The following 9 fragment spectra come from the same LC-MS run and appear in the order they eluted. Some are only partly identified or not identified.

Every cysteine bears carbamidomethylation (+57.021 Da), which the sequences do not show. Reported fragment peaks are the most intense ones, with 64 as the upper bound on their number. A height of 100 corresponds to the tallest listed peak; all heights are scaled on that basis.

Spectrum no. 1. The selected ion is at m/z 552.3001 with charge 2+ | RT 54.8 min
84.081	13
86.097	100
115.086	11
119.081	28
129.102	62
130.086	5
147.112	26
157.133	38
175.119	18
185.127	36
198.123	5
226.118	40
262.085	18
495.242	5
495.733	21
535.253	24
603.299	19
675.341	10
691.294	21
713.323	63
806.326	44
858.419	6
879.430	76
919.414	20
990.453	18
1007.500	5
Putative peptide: no confident match
Measured neutral mass: 1102.586 Da

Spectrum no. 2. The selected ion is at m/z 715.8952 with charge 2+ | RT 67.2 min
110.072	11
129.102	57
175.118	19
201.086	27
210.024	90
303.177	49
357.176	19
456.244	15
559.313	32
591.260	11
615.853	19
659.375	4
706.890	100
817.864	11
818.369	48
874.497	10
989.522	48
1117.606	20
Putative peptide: EAIKDSKLELER (near certain, 99%)
PTMs: none
Cleavages seen: 6 of 11
Protein's organism: Pseudomonas putida
Measured neutral mass: 1429.776 Da
Residues the ladder does not order: E1-A2, S6-K7, L8-E11
Assignments: y1 = 175.118, y5 = 659.375, y7 = 874.497, y8 = 989.522, y9 = 1117.606, y9++ = 559.313, y10++ = 615.853, b2 = 201.086, prec-H2O++ = 706.890

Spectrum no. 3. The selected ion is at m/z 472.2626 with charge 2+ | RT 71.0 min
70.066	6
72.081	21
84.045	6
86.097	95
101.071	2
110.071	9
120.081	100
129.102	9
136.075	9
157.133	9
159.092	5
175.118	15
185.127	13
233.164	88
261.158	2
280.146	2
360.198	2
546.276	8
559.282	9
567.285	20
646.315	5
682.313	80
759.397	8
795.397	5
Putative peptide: LALSPEGTR (likely, 80%)
Measured neutral mass: 942.511 Da
Assignments: y1 = 175.118, y5 = 559.282, y5++ = 280.146, y6 = 646.315, y7 = 759.397, b2 = 185.127, a2 = 157.133, immonium P = 70.066, immonium E-H2O = 84.045, immonium L/I = 86.097

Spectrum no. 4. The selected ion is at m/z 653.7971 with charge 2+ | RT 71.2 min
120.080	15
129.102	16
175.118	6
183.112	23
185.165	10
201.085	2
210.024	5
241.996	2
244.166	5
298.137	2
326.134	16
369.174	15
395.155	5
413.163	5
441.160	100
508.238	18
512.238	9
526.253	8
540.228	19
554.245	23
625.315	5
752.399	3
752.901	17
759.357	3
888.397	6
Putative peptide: EAFAEADAEPTR (likely, 70%)
Measured neutral mass: 1305.580 Da
Assignments: y1 = 175.118, y7 = 759.357, y8 = 888.397, b2 = 201.085, immonium F = 120.080

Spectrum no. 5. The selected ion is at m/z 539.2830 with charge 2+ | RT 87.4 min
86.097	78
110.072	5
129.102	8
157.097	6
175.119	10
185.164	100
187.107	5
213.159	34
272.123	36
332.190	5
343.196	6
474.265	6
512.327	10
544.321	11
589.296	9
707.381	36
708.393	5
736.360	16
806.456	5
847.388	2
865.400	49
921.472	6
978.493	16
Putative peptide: VGDVYQQLR (very likely, 90%)
PTMs: none
Cleavages seen: 6 of 8
Protein's organism: Pseudomonas putida
Measured neutral mass: 1076.551 Da
Residues the ladder does not order: Q6-L8
Assignments: y1 = 175.119, y4 = 544.321, y5 = 707.381, y6 = 806.456, y7 = 921.472, y8 = 978.493, b2 = 157.097, b3 = 272.123, a2 = 129.102, immonium L/I = 86.097
Probably co-isolated: LVEFDAAQGK, charge 2, m/z 539.28; its peaks: b2 = 213.159, y3 = 332.190, y5 = 474.265, y6 = 589.296, y7 = 736.360, y8 = 865.400

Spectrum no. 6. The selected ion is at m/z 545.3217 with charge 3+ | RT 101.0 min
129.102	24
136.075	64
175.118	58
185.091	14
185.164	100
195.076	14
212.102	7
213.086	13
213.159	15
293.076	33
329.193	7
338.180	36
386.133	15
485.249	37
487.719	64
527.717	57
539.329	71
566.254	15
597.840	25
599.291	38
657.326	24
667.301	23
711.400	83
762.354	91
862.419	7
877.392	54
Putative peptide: VLGAVHNLYKPLPGR (very likely, 85%)
PTMs: none
Cleavages seen: 5 of 14
Protein's organism: Pseudomonas putida
Measured neutral mass: 1632.943 Da
Residues the ladder does not order: V1-L2, G3-V5, H6-K10, P11-L12, P13-G14
Assignments: y1 = 175.118, y3 = 329.193, y5 = 539.329, y10++ = 597.840, y13++ = 711.400, b2 = 213.159, a2 = 185.164, immonium Y = 136.075

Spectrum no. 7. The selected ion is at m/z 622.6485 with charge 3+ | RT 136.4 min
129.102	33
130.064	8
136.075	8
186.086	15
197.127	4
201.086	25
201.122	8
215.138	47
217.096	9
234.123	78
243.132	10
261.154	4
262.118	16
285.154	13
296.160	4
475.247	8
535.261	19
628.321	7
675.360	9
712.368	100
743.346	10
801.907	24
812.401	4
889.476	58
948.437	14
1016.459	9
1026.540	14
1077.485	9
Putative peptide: ELAEPATQHPEVELFR (very likely, 90%)
PTMs: none
Cleavages seen: 5 of 15
Protein's organism: Pseudomonas putida
Measured neutral mass: 1864.924 Da
Residues the ladder does not order: E1-L2, A3-E4, P5-A6, T7-Q8, P10-R16
Assignments: y7 = 889.476, y8 = 1026.540, y10++ = 628.321, y12++ = 712.368, y14++ = 812.401, b2 = 243.132, b3-H2O = 296.160, a2 = 215.138, int(AE) = 201.086, int(PATQH) = 535.261

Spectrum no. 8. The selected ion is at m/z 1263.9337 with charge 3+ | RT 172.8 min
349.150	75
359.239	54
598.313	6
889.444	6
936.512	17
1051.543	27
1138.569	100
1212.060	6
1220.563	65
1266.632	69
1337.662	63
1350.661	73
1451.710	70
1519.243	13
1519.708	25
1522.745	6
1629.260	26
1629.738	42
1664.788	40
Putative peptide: GQYIAGYSEGKPVPGYLEEDNANAQSDTETFVALR (very likely, 90%)
PTMs: none
Cleavages seen: 12 of 34
Protein's organism: Pseudomonas putida
Measured neutral mass: 3788.779 Da
Residues the ladder does not order: G1-Y3, G6-V13, P14-N21, T28-V32, A33-R35
Assignments: y3 = 359.239, y8 = 936.512, y9 = 1051.543, y10 = 1138.569, y11 = 1266.632, y12 = 1337.662, y13 = 1451.710, y14 = 1522.745, y22++ = 1220.563, y30++ = 1629.260, y31++ = 1664.788, b3 = 349.150, b13 = 1350.661, y22-NH3++ = 1212.060

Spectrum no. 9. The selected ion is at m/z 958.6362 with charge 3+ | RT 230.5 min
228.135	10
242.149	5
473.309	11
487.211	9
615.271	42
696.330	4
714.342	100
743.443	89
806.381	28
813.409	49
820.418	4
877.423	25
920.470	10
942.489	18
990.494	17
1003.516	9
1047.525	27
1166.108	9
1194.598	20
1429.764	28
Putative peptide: no confident match
Measured neutral mass: 2872.887 Da

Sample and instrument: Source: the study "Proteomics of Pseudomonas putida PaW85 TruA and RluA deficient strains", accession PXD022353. Organism: Pseudomonas putida KT2440. Experimental condition: strain: PaW85 (KT2440 isogenic); material: whole cells; genotype: rluA deletion; medium: M9 glucose + casamino acids; time: mid-log phase. Protease used: trypsin. Instrument = LTQ Orbitrap XL.